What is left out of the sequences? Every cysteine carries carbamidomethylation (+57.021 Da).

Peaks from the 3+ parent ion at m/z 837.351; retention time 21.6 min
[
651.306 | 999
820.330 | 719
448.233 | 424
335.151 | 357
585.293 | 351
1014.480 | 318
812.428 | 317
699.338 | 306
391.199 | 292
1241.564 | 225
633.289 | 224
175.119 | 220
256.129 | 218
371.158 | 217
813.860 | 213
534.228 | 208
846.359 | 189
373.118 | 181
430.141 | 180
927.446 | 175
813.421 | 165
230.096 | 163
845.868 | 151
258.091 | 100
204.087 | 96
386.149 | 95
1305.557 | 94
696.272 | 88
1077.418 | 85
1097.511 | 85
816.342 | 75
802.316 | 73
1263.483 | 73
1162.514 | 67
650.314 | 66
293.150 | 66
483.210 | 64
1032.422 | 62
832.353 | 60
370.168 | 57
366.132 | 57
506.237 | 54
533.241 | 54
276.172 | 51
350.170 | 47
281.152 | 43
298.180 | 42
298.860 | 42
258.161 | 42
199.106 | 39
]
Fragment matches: y1+ +R = 175.119, y2+ +C = 335.151, y3+ +I = 448.233, y4+ +H = 585.293, y4++ = 293.150, y5+ +N = 699.338, y5++ = 350.170, y6+ +L = 812.428, y7+ +D = 927.446, y8+ +S = 1014.480, y11+ +GSM[+15.9949] = 1305.557, y14++ +PCQ = 845.868, b2+ +KF = 276.172, b3+ +D = 391.199, b7+ = 820.330, b9+ +PC = 1077.418, y9-CH4SO+ = 1097.511, y11-CH4SO+ = 1241.564, y14-CH4SO++ = 813.860, b2-H2O+ = 258.161, b7-H2O+ = 802.316, int(PC-CO) = 230.096, int(PC) = 258.091, int(PCD) = 373.118, int(PCQ) = 386.149, int(DGPC) = 430.141
Plausible peptides:
1) KFDGPCDPCQGSM[+15.9949]SDLNHICR (confidence 0.99)
Molecular formula: C100H156N32O36S4
Matched intensity: 62%
Cleavages seen: 13 of 20
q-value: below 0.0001
Organism: Mus musculus
Precursor neutral mass: 2509.031 Da

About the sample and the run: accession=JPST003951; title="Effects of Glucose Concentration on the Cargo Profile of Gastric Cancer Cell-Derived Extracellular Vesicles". The sample material stems from Mus musculus. Conditions of this sample: strain: GAN-KP gastric cancer cells; material: extracellular vesicles from conditioned medium. Digestion enzyme: trypsin. For these measurements the instrument was Q Exactive.